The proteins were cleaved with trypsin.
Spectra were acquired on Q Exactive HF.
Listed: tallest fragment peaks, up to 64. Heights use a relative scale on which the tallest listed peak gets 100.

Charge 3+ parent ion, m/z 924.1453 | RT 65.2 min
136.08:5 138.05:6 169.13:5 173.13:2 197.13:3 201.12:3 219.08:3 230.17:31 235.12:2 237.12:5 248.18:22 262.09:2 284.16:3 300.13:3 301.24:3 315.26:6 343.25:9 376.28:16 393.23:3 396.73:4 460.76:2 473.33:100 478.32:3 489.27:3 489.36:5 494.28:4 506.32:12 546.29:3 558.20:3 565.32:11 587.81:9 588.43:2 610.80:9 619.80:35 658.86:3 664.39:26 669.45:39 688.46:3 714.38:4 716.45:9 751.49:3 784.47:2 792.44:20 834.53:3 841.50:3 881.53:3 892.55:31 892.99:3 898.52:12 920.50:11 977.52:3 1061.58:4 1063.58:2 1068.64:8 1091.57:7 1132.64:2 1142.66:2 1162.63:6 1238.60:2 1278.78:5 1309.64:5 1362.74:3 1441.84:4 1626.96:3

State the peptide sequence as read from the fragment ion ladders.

The precursor ion at m/z 924.1453 carries charge 3+, so its neutral mass is 2769.414 Da.

With water plus a proton (19.018) as the starting point, the y ladder from the C-terminus reads:
y1 376.28: +357.26 = K(+229.16)
y2 473.33: +97.05 = P
y4 669.45: +196.12 = possibly P + V (order not shown)
y5 784.47: +115.02 = D
y6 841.50: +57.03 = G
y7 898.52: +57.02 = G
y8 1061.58: +163.06 = Y
y9 1162.63: +101.05 = T
y11 1362.74: +200.11 = possibly L/I + S, or T + V (order not shown)
Last y -> MH+ (whole peptide): 1407.68 = a gap, not read here

b ions: N-terminus first, starting mass one proton (1.007):
b1 393.23: +392.22 = Y with the terminal +229.16
b2 494.28: +101.05 = T
b3 565.32: +71.04 = A
b4 664.39: +99.07 = V
b5 792.44: +128.05 = Q
b6 920.50: +128.06 = Q
b7 977.52: +57.02 = G
b8 1091.57: +114.05 = N
b9 1238.60: +147.03 = M(+15.99)
b10 1309.64: +71.04 = A

Joining the ladders at b 1309.64 and y 1362.74: 99.05 = V

What the steps support is (+229.16)-YTAVQQGNM(+15.99)AV<gap 200.11>TYGGD<gap 196.12>PK(+229.16); they leave the rest open.

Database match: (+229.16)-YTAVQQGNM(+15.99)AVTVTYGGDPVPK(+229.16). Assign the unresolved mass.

The gap of 200.11 is TV, calculated 200.116.
The gap of 196.12 is PV, calculated 196.121.
Calculated mass 2769.441 Da; observed 2769.414 Da.

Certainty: 99%
Interpreted peaks:
  473.33 y2
  669.45 y4
  230.17 intact tag
  664.39 b4
  792.44 b5
  376.28 y1
  898.52 y7
  920.50 b6
  565.32 b3
  1091.57 b8
  1162.63 y9
  169.13 int PV-CO
  136.08 immonium Y
  1309.64 b10
  494.28 b2
  1061.58 y8
  393.23 b1
  201.12 int VT
  977.52 b7
  300.13 int QGN
  197.13 int PV
  841.50 y6
  219.08 int M(+15.99)A
  1362.74 y11
  262.09 int NM(+15.99)
  784.47 y5
  1238.60 b9
  173.13 int VT-CO
  1063.58 a8
Probable second peptide in the scan: (+229.16)-IYPLPHM(+15.99)YVIK(+229.16) (2+, m/z 924.54): y2 489.36, b2 506.32, y3 588.43, b4 716.45, y4 751.49, y7 1132.64